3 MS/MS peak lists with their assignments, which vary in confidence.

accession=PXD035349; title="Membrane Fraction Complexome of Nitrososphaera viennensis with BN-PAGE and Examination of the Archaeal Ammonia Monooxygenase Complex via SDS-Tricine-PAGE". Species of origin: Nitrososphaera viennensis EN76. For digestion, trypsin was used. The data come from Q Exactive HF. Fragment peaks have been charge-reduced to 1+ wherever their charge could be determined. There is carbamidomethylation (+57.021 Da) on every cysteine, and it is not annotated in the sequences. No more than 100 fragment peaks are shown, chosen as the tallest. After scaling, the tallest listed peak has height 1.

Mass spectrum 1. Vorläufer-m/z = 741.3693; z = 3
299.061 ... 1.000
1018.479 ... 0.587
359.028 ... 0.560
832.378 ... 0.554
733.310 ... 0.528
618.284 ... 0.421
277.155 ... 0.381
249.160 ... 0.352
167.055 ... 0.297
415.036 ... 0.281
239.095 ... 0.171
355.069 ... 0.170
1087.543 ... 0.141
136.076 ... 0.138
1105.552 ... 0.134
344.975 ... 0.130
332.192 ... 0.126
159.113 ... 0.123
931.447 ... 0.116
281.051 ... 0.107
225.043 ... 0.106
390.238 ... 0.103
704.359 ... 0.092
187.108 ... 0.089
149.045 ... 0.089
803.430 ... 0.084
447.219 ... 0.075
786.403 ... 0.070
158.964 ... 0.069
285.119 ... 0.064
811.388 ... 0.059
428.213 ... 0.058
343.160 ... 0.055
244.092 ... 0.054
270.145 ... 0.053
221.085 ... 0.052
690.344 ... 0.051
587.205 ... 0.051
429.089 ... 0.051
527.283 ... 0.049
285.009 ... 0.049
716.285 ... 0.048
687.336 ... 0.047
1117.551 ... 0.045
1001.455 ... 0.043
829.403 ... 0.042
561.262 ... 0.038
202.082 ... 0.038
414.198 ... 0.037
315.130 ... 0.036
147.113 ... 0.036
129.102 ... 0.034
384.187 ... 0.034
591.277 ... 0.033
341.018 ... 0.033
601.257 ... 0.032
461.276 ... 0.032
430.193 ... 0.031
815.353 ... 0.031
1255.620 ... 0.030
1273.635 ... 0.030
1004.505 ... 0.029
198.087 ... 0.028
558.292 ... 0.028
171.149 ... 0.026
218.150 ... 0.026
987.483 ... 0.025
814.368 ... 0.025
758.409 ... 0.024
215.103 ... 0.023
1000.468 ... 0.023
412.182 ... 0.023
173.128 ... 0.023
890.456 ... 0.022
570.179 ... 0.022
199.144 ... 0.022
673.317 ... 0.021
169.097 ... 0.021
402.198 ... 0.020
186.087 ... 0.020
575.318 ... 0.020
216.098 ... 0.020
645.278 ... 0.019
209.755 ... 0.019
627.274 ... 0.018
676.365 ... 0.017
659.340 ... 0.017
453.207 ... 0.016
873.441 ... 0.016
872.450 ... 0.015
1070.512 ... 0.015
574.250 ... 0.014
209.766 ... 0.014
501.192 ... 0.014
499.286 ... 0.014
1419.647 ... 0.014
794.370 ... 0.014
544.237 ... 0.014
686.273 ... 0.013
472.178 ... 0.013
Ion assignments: 147.11 is y(1), 218.15 is y(2), 332.19 is y(3), 447.22 is y(4), 561.26 is y(5), 618.28 is y(6), 733.31 is y(7), 832.38 is y(8), 931.45 is y(9), 1018.48 is y(10), 1117.55 is y(11), 277.16 is b(2), 390.24 is b(3), 461.28 is b(4), 575.32 is b(5), 704.36 is b(6), 803.43 is b(7), 890.46 is b(8), 1004.51 is b(9), 1105.55 is b(10), 129.10 is y(1)-H2O, 430.19 is y(4)-NH3, 544.24 is y(5)-NH3, 601.26 is y(6)-NH3, 716.29 is y(7)-NH3, 814.37 is y(8)-H2O, 815.35 is y(8)-NH3, 1000.47 is y(10)-H2O, 1001.46 is y(10)-NH3, 558.29 is b(5)-NH3, 687.34 is b(6)-NH3, 786.40 is b(7)-NH3, 872.45 is b(8)-H2O, 873.44 is b(8)-NH3, 987.48 is b(9)-NH3, 1087.54 is b(10)-H2O, 1273.64 is b(12)-H2O, 249.16 is a(2), 676.37 is a(6), 159.11 is int(VS-CO), 169.10 is int(VS-H2O), 171.15 is int(VV-CO), 186.09 is int(AN), 187.11 is int(VS), 198.09 is int(NT-H2O), 199.14 is int(VV), 202.08 is int(SN), 215.10 is int(VD), 216.10 is int(NT), 244.09 is int(NE), 315.13 is int(ANE), 343.16 is int(NEV), 402.20 is int(VSNT), 414.20 is int(ANEV), 428.21 is int(LANE), 136.08 is immonium Y
Proposed sequence: IYLANEVSNTVSVVDGNDNAK (99%)
Modified residues: none
Chemical formula: C94H152N26O36
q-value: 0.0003

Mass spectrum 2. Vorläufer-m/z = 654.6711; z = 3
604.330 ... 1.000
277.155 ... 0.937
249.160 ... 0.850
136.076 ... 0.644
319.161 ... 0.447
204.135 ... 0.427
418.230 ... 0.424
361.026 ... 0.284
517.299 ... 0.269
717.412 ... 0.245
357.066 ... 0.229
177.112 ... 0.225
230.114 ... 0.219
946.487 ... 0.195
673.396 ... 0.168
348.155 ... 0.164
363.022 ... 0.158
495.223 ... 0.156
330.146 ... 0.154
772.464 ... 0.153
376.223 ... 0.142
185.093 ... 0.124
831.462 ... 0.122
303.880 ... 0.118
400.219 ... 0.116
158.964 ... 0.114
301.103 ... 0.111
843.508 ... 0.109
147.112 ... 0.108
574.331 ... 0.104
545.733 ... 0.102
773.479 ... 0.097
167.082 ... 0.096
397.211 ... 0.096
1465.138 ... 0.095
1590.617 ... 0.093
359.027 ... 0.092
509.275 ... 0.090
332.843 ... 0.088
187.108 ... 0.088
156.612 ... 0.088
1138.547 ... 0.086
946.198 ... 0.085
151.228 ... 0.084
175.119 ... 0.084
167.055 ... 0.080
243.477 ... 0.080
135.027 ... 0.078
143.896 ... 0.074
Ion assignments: 147.11 is y(1), 204.14 is y(2), 319.16 is y(3), 418.23 is y(4), 517.30 is y(5), 604.33 is y(6), 717.41 is y(7), 831.46 is y(8), 277.16 is b(2), 376.22 is b(3), 187.11 is y(2)-NH3, 400.22 is y(4)-H2O, 249.16 is a(2), 167.08 is int(PS-H2O), 185.09 is int(PS), 330.15 is int(PSY-H2O), 348.16 is int(PSY), 495.22 is int(PSYF), 136.08 is immonium Y
Proposed sequence: IYVPSYFFNNLSVVDGK (99%)
Modified residues: none
Chemical formula: C94H136N20O26
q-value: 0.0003

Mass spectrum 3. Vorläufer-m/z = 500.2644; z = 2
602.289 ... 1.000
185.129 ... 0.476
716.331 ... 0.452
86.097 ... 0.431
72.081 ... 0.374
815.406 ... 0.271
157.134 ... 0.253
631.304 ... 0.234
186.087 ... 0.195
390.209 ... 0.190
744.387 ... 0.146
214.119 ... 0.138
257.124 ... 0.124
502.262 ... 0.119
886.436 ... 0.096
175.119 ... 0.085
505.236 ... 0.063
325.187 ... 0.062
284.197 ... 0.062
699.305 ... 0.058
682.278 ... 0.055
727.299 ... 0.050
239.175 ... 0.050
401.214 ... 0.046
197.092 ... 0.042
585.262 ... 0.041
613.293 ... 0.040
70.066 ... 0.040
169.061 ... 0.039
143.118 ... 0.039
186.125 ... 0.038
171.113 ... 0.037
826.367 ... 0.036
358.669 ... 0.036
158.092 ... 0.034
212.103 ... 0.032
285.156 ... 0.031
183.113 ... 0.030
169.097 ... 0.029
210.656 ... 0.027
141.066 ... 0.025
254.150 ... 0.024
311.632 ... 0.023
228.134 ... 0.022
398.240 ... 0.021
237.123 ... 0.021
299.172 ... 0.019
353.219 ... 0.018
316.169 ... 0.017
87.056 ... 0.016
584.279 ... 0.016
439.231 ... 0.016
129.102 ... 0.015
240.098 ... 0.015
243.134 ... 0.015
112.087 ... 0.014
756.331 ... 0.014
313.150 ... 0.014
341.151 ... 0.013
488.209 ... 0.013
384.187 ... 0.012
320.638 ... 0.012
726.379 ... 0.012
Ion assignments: 175.12 is y(1), 390.21 is y(3), 505.24 is y(4), 602.29 is y(5), 716.33 is y(6), 358.67 is y(6)++, 815.41 is y(7), 886.44 is y(8), 185.13 is b(2), 284.20 is b(3), 398.24 is b(4), 158.09 is y(1)-NH3, 488.21 is y(4)-NH3, 584.28 is y(5)-H2O, 585.26 is y(5)-NH3, 699.31 is y(6)-NH3, 157.13 is a(2), 143.12 is int(AV-CO), 171.11 is int(AV), 186.13 is int(VN-CO), 212.10 is int(NP), 214.12 is int(VN), 285.16 is int(AVN), 70.07 is immonium P, 72.08 is immonium V, 86.10 is immonium L/I, 87.06 is immonium N, 112.09 is immonium R-NH3
Proposed sequence: LAVNPDTNR (50%) / IAVNPDTNR (50%)